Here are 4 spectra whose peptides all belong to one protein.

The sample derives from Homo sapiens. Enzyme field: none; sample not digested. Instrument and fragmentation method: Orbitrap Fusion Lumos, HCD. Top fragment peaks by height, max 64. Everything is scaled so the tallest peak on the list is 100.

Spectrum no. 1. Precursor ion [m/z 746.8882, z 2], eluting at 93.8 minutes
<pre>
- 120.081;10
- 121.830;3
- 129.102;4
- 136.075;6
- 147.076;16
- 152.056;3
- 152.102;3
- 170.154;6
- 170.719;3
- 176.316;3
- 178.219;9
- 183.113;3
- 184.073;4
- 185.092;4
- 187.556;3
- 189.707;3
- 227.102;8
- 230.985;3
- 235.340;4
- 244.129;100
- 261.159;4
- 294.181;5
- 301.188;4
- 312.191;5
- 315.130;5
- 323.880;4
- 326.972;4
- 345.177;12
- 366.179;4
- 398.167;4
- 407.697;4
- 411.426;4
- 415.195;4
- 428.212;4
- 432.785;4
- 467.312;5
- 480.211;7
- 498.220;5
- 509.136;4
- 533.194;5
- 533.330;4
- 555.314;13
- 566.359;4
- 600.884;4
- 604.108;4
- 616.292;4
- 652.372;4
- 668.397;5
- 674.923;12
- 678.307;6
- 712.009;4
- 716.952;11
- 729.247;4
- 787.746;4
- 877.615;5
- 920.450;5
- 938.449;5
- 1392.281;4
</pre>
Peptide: QADTVYFLPITPQ
ID confidence: very strong, 98%
Peak labels: 120.081 imm(F) | 136.075 imm(Y) | 147.076 y1 | 227.102 y2-NH3 | 244.129 y2 | 261.159 int. FL | 294.181 int. PIT-H2O | 312.191 int. PIT | 315.130 b3 | 345.177 y3 | 398.167 b4-H2O | 498.220 b5-NH3 | 555.314 y5 | 668.397 y6 | 678.307 b6 | 920.450 b8-H2O

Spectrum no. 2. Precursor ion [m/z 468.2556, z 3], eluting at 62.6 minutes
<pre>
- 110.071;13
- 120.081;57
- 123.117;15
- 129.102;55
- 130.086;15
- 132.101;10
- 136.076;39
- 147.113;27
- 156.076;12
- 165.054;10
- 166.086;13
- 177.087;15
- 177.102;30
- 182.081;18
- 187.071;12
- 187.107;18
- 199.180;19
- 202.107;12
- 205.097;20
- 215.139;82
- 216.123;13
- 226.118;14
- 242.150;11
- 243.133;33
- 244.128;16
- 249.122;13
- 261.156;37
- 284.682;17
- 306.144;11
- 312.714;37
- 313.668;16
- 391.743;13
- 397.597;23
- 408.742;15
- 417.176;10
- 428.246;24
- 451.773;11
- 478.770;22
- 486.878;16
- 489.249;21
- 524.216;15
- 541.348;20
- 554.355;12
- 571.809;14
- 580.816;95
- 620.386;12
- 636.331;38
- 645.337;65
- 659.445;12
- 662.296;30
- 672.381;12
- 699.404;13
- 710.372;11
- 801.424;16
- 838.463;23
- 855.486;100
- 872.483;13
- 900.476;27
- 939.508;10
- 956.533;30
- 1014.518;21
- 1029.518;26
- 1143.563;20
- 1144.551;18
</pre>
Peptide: IEGFTPRLPMNK
ID confidence: very strong, 99%
Peak labels: 120.081 imm(F) | 129.102 y1-H2O | 130.086 y1-NH3 | 147.113 y1 | 177.102 int. GF-CO | 187.071 int. EG | 205.097 int. GF | 215.139 a2 | 243.133 b2 | 244.128 y2-NH3 | 249.122 int. FT | 261.156 y2 | 306.144 int. GFT | 428.246 y7²⁺ | 478.770 y8²⁺ | 489.249 y4 | 571.809 b10²⁺ | 580.816 y10²⁺ | 636.331 y11-H2O²⁺ | 801.424 b7 | 838.463 y7-NH3 | 855.486 y7 | 939.508 y8-NH3 | 956.533 y8

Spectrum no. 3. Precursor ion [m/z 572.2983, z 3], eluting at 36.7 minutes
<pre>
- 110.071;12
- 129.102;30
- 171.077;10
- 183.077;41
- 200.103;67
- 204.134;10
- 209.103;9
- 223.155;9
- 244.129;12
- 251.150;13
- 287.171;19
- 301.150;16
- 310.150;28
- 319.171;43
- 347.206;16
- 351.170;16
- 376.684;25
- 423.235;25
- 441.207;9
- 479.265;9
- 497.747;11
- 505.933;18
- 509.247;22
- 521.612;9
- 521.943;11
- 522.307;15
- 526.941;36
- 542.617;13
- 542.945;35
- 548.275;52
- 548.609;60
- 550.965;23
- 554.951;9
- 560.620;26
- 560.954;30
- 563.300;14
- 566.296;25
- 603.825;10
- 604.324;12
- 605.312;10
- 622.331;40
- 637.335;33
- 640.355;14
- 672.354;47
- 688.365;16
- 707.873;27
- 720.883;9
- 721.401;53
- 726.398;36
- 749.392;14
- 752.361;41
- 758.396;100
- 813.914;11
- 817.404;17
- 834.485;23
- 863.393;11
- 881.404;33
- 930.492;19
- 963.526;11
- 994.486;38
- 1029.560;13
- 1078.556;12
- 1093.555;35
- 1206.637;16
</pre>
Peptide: AQTAHIVLEDGTKM[Oxidation]KG
ID confidence: very strong, 99%
Peak labels: 110.071 imm(H) | 183.077 b2-NH3 | 200.103 b2 | 204.134 y2 | 209.103 int. AH | 223.155 int. HI-CO | 251.150 int. HI | 287.171 y3-CH4SO | 301.150 b3 | 310.150 int. TAH | 319.171 y6²⁺ | 351.170 y3 | 376.684 y7²⁺ | 423.235 int. TAHI | 441.207 y8²⁺ | 479.265 y4 | 497.747 y9²⁺ | 505.933 y14³⁺ | 509.247 b5 | 550.965 prec-CH4SO³⁺ | 566.296 prec-H2O³⁺ | 603.825 y11²⁺ | 604.324 b6-H2O | 622.331 b6 | 637.335 y6 | 640.355 y12-CH4SO²⁺ | 672.354 y12²⁺ | 688.365 y7-CH4SO | 707.873 y13²⁺ | 721.401 b7 | 726.398 y14-CH4SO²⁺ | 749.392 y14-H2O²⁺ | 752.361 y7 | 758.396 y14²⁺ | 813.914 y15-NH3²⁺ | 817.404 y8-CH4SO | 834.485 b8 | 863.393 y8-H2O | 881.404 y8 | 930.492 y9-CH4SO | 963.526 b9 | 994.486 y9 | 1029.560 y10-CH4SO | 1078.556 b10 | 1093.555 y10 | 1206.637 y11

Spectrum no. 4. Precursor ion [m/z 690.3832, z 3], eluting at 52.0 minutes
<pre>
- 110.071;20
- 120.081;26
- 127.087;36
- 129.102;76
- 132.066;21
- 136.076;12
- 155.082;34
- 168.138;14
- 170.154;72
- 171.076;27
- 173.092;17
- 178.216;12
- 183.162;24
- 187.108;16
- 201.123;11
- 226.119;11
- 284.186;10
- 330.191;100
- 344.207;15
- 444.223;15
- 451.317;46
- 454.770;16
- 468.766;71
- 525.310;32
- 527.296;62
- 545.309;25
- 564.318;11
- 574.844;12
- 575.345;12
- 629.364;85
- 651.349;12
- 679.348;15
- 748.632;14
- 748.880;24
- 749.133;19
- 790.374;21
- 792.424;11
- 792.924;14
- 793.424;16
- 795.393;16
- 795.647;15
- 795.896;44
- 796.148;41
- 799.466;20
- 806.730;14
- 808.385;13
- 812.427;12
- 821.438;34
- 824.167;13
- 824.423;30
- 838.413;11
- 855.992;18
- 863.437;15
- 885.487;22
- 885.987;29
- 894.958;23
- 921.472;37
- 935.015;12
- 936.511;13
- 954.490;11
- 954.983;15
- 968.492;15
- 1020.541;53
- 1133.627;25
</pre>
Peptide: LSVKAQTAHIVLEDGTKMK
ID confidence: very strong, 99%
Peak labels: 110.071 imm(H) | 129.102 y1-H2O | 201.123 b2 | 468.766 b9²⁺ | 525.310 b10²⁺ | 564.318 y5 | 574.844 b11²⁺ | 575.345 b11²⁺ M+1 | 679.348 y6 | 790.374 y7-H2O | 799.466 b8 | 808.385 y7 | 812.427 y15-H2O²⁺ | 821.438 y15²⁺ | 885.487 y16²⁺ | 885.987 y16²⁺ M+1 | 921.472 y8 | 935.015 y17²⁺ | 1020.541 y9 | 1133.627 y10

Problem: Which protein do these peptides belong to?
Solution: Carbamoyl-phosphate synthase [ammonia], mitochondrial (CPS1, P31327).

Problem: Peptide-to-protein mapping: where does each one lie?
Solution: LSVKAQTAHIVLEDGTKMK (39-57), AQTAHIVLEDGTKMKG (43-58), QADTVYFLPITPQ (478-490), IEGFTPRLPMNK (820-831).

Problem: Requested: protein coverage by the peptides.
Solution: That is 45 of 1500 residues, so 3%.